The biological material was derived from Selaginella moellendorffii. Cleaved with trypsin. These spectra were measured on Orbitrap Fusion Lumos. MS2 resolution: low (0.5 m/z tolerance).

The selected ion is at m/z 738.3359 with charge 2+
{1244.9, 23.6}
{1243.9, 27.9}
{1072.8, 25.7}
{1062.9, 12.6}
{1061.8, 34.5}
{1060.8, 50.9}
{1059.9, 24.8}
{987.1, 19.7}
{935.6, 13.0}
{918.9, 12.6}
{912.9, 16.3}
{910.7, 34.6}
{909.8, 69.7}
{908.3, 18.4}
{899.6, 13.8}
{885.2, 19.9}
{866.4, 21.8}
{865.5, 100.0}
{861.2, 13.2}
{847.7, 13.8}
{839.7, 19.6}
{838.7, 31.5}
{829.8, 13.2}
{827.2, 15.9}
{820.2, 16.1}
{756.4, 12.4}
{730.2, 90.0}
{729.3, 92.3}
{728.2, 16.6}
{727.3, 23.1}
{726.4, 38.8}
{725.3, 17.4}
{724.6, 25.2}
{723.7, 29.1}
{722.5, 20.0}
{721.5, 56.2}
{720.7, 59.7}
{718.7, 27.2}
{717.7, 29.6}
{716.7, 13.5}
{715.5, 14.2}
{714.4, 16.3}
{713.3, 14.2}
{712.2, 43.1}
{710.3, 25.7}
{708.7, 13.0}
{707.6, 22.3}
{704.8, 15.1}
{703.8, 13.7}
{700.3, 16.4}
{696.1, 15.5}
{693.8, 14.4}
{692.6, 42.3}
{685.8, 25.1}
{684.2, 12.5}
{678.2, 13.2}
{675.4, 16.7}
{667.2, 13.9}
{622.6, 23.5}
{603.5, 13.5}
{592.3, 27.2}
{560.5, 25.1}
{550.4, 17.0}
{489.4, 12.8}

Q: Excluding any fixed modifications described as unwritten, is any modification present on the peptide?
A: No reportable modification.

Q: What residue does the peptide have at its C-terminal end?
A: R (arginine).

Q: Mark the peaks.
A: 489.4 = y5; 550.4 = b5-NH3; 560.5 = y6; 622.6 = y12^2; 723.7 = y7; 729.3 = precursor-H2O^2; 838.7 = y8; 839.7 = y8 M+1; 899.6 = b8-NH3; 909.8 = y9; 910.7 = y9 M+1; 1072.8 = y10; 1243.9 = y12; 1244.9 = y12 M+1

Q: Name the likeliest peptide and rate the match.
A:
#1 TMGNYADYATAAAR (0.98)